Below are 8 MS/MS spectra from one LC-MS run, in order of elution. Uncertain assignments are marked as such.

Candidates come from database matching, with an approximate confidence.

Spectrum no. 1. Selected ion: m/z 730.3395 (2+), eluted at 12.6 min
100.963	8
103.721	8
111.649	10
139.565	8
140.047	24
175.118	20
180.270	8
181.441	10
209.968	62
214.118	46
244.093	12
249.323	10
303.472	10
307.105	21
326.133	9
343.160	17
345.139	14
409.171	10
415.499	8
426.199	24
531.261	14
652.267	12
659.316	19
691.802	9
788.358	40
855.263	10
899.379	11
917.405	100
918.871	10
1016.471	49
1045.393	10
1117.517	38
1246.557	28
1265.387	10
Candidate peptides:
  VNETVEQ(+0.98)QNQNR (confidence 0.95)
Fragment ions:
917.405,y7
1016.471,y8
214.118,b2
788.358,y6
1117.517,y9
1246.557,y10
426.199,b4-H2O
175.118,y1
659.316,y5
343.160,b3
531.261,y4
345.139,internal NET
244.093,internal NE
326.133,b3-NH3

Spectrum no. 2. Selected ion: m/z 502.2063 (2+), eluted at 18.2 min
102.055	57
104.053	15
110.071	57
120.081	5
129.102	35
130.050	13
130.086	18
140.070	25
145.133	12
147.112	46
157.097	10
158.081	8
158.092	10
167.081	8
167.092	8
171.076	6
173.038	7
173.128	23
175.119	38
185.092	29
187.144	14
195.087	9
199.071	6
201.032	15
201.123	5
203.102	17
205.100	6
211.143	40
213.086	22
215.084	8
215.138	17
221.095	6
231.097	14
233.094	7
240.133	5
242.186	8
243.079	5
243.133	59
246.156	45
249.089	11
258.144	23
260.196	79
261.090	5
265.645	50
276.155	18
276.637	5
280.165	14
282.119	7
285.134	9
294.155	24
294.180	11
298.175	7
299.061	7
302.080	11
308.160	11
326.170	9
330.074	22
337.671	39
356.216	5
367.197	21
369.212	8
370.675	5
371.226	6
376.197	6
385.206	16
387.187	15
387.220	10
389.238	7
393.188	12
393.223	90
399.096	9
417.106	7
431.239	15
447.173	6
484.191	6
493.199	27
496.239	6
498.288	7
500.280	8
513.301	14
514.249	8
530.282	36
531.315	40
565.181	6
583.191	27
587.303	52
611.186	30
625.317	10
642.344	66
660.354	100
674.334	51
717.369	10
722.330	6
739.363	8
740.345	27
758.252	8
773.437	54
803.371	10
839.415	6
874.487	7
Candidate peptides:
  C(+39.99)GESGHFAR (confidence 0.75)
Fragment ions:
393.223,y3
102.055,E immonium
110.071,H immonium
587.303,y5
674.334,y6
265.645,y4^2
246.156,y2
337.671,y6^2
175.119,y1
530.282,y4
611.186,b6
583.191,a6
493.199,prec-H2O^2
294.155,y5^2
330.074,b3
201.032,b2
393.188,y7-H2O^2
302.080,a3
158.092,y1-NH3
803.371,y7
399.096,b4-H2O
758.252,b7
173.038,a2
417.106,b4
282.119,internal SGH
376.197,y3-NH3
120.081,F immonium

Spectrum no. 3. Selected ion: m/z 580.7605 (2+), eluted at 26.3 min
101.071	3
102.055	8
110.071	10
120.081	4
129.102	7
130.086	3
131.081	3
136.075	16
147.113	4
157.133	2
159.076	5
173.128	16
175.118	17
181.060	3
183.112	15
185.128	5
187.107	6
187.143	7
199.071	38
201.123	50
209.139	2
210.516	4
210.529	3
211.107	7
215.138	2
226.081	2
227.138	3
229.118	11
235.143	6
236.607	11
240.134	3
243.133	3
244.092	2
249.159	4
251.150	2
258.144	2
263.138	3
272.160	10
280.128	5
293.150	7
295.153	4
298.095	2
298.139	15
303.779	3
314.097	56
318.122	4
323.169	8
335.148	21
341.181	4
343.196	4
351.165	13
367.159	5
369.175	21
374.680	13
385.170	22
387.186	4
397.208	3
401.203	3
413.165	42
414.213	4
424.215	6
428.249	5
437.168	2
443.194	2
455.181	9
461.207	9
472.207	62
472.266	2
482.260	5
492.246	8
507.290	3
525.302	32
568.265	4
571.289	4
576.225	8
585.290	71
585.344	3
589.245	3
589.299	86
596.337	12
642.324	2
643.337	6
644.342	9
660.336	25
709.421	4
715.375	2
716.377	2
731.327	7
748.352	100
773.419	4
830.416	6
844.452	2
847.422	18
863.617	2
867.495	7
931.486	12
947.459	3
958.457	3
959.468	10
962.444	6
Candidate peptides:
  TN(-17.03)DVYLHC(+57.02)R (confidence 0.75)
Fragment ions:
748.352,y5
585.290,y4
472.207,y3
314.097,b3
413.165,b4
199.071,b2
385.170,a4
335.148,y2
847.422,y6
175.118,y1
136.075,Y immonium
374.680,y5^2
110.071,H immonium
455.181,y3-NH3
576.225,b5
293.150,y4^2
731.327,y5-NH3
962.444,y7
235.143,internal VY-CO
424.215,y6^2
568.265,y4-NH3
318.122,y2-NH3
414.213,internal YLH
263.138,internal VY
181.060,b2-H2O
251.150,internal LH
298.095,internal HC(+57.02)

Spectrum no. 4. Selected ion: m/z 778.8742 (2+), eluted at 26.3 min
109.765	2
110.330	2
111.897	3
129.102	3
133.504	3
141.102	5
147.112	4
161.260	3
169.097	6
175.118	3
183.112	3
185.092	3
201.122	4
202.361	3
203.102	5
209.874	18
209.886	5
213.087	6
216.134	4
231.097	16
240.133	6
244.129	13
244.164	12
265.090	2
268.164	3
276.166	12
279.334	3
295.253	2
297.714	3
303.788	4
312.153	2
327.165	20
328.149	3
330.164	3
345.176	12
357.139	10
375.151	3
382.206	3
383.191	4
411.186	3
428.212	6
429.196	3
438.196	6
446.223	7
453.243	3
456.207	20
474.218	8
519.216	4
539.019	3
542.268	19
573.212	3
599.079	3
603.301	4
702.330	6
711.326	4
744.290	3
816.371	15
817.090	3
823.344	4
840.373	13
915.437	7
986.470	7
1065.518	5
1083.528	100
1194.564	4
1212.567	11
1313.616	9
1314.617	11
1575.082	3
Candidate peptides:
  SGVTEPAVNAEQ(+0.98)EPK (confidence 0.90)
Fragment ions:
1083.528,y10
456.207,b5-H2O
327.165,b4-H2O
542.268,y10^2
231.097,internal TE
816.371,y7
244.129,b3
244.164,y2
345.176,b4
1314.617,y12 13C
1212.567,y11
1313.616,y12
474.218,b5
986.470,y9
915.437,y8
446.223,a5
213.087,internal TE-H2O
169.097,internal PA
702.330,y6
1065.518,y10-H2O
203.102,internal TE-CO
141.102,internal PA-CO
201.122,internal VT
1194.564,y11-H2O
147.112,y1
216.134,a3
129.102,y1-H2O
328.149,internal TEP
183.112,internal VT-H2O
382.206,internal PAVN
453.243,internal PAVNA
268.164,internal PAV
330.164,internal VTE
312.153,internal VTE-H2O

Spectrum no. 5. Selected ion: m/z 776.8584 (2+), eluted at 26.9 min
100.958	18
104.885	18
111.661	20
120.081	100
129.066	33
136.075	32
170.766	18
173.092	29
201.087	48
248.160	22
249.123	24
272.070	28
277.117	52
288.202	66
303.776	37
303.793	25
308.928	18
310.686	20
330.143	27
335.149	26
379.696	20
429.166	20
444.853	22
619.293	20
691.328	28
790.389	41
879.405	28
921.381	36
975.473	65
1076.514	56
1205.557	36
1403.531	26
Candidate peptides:
  EAFETGQVQN(+0.98)AETK (confidence 0.60)
  EAFETGQVQ(+0.98)NAETK (confidence 0.35)
Fragment ions, taking the likeliest candidate:
120.081,F immonium
975.473,y9
1076.514,y10
277.117,internal FE
201.087,b2
790.389,y7
1205.557,y11
173.092,a2
691.328,y6
330.143,b3-H2O
249.123,internal FE-CO
248.160,y2

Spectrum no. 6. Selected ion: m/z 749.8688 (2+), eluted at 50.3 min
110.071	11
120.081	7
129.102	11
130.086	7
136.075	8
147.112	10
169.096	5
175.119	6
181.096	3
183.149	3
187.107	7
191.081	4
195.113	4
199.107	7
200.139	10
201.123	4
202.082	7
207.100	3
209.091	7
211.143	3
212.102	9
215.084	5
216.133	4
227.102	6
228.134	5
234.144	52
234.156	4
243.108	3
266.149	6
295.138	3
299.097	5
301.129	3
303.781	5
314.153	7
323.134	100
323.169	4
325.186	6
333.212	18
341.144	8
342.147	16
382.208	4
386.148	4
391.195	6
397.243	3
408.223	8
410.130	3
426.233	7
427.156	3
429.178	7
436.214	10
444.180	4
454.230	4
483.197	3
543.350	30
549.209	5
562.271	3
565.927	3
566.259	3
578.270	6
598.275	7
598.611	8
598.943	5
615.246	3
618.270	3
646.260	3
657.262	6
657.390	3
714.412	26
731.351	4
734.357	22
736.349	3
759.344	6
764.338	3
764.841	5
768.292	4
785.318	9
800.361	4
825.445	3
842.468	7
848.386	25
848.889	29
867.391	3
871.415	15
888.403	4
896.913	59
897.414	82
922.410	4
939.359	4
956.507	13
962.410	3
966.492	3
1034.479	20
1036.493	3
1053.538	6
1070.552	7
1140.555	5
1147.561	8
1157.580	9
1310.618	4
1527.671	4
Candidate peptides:
  C(+39.99)VVSNNQGNPLVSK (confidence 0.70)
Fragment ions:
234.144,y2
543.350,y5
714.412,y7
333.212,y3
342.147,b3
956.507,y9
129.102,y1-H2O
147.112,y1
1157.580,y11
785.318,b7
842.468,y8
130.086,y1-NH3
1070.552,y10
314.153,a3
429.178,b4
657.262,b6
325.186,internal NPL
1053.538,y10-NH3
215.084,a2
1140.555,y11-NH3
768.292,b7-NH3
216.133,y2-H2O
939.359,b9-NH3
382.208,internal GNPL
444.180,internal SNNQ
397.243,internal PLVS
825.445,y8-NH3
657.390,y6

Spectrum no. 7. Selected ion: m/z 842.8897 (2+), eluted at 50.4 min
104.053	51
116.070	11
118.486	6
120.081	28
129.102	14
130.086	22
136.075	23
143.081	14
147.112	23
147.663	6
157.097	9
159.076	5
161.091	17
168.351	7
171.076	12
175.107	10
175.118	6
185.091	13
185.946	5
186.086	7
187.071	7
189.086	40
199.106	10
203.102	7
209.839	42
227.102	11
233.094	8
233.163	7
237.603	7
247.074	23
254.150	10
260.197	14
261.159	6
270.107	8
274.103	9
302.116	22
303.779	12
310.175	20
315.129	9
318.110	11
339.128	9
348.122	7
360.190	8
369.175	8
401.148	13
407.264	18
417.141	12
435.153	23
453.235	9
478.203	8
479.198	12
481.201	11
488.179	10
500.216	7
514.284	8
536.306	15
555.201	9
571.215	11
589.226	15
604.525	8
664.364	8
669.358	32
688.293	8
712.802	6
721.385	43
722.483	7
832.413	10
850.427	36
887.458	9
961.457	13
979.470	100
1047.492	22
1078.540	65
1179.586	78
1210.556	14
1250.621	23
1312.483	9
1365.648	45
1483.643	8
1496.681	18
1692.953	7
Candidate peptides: unassigned

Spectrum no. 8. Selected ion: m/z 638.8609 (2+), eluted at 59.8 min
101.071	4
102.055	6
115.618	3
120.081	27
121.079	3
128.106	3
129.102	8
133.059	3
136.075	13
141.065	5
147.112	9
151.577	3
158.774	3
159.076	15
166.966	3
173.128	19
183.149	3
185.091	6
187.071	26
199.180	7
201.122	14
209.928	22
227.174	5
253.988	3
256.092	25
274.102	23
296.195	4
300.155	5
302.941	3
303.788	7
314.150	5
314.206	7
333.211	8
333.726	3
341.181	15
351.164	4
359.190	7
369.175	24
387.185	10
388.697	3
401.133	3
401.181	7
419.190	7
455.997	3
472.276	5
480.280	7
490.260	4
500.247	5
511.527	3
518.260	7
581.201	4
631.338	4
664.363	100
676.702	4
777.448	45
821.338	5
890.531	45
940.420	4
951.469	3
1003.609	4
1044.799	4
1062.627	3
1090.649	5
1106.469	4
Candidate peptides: unassigned

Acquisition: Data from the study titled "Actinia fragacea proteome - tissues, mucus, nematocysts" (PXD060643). The material is from Actinia fragacea. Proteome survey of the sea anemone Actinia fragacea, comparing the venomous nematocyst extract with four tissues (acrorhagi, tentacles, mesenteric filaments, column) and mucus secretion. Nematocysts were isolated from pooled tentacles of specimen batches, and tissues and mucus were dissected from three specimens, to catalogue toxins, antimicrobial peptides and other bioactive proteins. The sample: extract: SDT buffer protein extract, trypsin digest. Digestion: trypsin. Precursors were fragmented using HCD; instrument: Q Exactive HF.